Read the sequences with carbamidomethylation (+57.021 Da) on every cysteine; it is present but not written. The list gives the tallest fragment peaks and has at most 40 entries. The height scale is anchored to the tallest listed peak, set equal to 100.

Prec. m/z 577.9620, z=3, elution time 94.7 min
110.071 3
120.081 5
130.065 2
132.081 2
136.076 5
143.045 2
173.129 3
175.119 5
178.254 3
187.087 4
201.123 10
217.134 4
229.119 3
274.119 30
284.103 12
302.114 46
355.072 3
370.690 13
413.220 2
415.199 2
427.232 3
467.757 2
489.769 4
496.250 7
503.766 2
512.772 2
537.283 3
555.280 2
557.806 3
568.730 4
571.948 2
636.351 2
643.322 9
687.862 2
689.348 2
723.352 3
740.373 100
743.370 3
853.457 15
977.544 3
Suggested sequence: DLEPYHDLIVNTFR, 90%
Modifications: none | Molecular formula: C79H118N20O24 | Matched intensity: 13% | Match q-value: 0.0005 | Neutral mass: 1730.864 Da
Fragment annotation:
- y1, 175.12
- y4, 537.28
- y5, 636.35
- y8, 977.54
- y9(2+), 557.81
- y11(2+), 687.86
- b2, 229.12
- a2, 201.12
- imm(H), 110.07
- imm(F), 120.08
- imm(Y), 136.08
Apparently also in the isolation window: DWLPFGYTR [z=2] - b2 302.11, b3 415.20, y4 496.25, y5 643.32, y6 740.37, y7 853.46

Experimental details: Sample origin: Moorella thermoacetica ATCC 39073. Experimental condition: strain: ATCC 39073. enzyme=trypsin. Note that the data were acquired on Orbitrap Fusion Lumos with HCD fragmentation.